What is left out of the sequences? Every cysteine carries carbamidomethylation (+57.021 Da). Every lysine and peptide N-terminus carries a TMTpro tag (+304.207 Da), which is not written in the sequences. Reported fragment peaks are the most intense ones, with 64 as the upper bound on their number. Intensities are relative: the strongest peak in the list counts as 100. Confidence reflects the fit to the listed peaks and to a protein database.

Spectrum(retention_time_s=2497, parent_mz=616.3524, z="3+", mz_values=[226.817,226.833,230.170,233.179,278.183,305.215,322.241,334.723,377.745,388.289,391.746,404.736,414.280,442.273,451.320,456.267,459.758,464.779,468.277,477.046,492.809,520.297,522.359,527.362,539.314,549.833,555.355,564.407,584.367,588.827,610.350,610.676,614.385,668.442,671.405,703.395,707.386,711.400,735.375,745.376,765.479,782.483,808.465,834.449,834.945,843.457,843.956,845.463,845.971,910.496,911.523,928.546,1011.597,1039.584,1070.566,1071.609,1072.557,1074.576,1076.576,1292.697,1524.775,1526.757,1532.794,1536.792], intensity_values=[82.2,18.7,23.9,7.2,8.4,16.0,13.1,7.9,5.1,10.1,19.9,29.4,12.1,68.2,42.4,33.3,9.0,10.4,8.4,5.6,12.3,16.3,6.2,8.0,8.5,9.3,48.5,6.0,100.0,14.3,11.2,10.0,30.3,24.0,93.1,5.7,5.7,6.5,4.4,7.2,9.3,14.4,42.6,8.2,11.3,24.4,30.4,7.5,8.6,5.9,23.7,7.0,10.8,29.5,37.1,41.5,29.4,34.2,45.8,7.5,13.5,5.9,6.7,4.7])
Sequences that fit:
  HILNEQHGYK: firm, 99%
Modifications: only the fixed ones; Explained intensity: 48%; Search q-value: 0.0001; Observed mass: 1846.035 Da
Fragment matches:
ion	m/z
b(2)++	278.183
intact tag	305.215
b(3)++	334.723
b(4)++	391.746
y(4)++	404.736
a(1)+	414.280
b(1)+	442.273
y(1)+	451.320
b(5)++	456.267
b(6)++	520.297
a(2)+	527.362
b(2)+	555.355
b(7)++	588.827
parent-H2O+++	610.350
parent-NH3+++	610.676
y(2)+	614.385
b(3)+	668.442
y(3)+	671.405
y(9)++	703.395
b(4)+	782.483
y(4)+	808.465
b(5)+	911.523
a(6)+	1011.597
b(6)+	1039.584
y(8)+	1292.697

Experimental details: The digest was prepared with trypsin. Measurements were performed with Orbitrap Fusion Lumos as the instrument.